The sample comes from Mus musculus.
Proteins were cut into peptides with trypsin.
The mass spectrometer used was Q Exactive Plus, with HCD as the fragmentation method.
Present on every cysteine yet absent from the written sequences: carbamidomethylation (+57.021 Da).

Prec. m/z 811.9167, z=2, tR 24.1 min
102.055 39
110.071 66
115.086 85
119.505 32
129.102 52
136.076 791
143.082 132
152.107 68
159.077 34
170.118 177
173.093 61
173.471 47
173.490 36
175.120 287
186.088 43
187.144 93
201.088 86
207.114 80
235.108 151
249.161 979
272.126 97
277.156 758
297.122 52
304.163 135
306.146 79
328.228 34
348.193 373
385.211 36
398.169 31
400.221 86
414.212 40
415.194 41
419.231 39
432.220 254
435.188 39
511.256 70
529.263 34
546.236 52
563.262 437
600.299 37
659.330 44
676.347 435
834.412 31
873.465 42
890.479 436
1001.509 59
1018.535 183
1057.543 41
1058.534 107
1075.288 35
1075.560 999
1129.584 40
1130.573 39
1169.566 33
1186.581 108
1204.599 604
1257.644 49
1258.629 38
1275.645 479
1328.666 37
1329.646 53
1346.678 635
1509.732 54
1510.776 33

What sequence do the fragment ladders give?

For the precursor at m/z 811.9167 in charge state 2+, the neutral mass is 1621.819 Da.

y series, C-terminal end first, starting from the mass of water plus a proton (19.018):
y1 175.120: +156.102 = R
y2 304.163: +129.043 = E
y3 432.220: +128.057 = Q
y4 563.262: +131.042 = M
y5 676.347: +113.085 = L/I
y 890.479: +214.132 = a gap consistent with L/I + T
y 1018.535: +128.056 = Q
y 1075.560: +57.025 = G
y 1204.599: +129.039 = E
y 1275.645: +71.046 = A
y 1346.678: +71.033 = A
y 1509.732: +163.054 = Y
Gap between the last y ion and the whole peptide (MH+): 113.09 = L/I

b ladder, read from the N-terminal end, beginning with a proton (1.007):
b2 277.156: +276.149 = a gap consistent with L/I + Y
b3 348.193: +71.037 = A
b4 419.231: +71.038 = A

Reading, N- to C-terminus: LYAAEGQ<214.132>LMQER (unresolved stretches are given as masses). Leu and Ile weigh the same, so both are written L.

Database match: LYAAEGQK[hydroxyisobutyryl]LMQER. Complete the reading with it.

214.132: K[hydroxyisobutyryl], 214.132 by calculation
Total: 1621.813 Da calculated, 1621.819 Da from the precursor.

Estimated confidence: very likely, 90%
Labelled peaks: [(102.055, "imm(E)"), (115.086, "int. AA-28"), (136.076, "imm(Y)"), (143.082, "int. AA"), (173.093, "int. AE-28"), (175.120, "y1"), (186.088, "int. GQ"), (201.088, "int. AE"), (207.114, "int. YA-28"), (235.108, "int. YA"), (249.161, "a2"), (272.126, "int. AAE"), (277.156, "b2"), (304.163, "y2"), (306.146, "int. YAA"), (348.193, "b3"), (400.221, "int. GQK[hydroxyisobutyryl]"), (414.212, "y3-18"), (415.194, "y3-17"), (419.231, "b4"), (432.220, "y3"), (435.188, "int. YAAE"), (529.263, "int. EGQK[hydroxyisobutyryl]"), (546.236, "y4-17"), (563.262, "y4"), (676.347, "y5"), (890.479, "y6"), (1001.509, "y7-17"), (1018.535, "y7"), (1057.543, "y8-18"), (1058.534, "y8-17"), (1075.560, "y8"), (1204.599, "y9"), (1275.645, "y10"), (1328.666, "y11-18"), (1329.646, "y11-17"), (1346.678, "y11"), (1509.732, "y12")]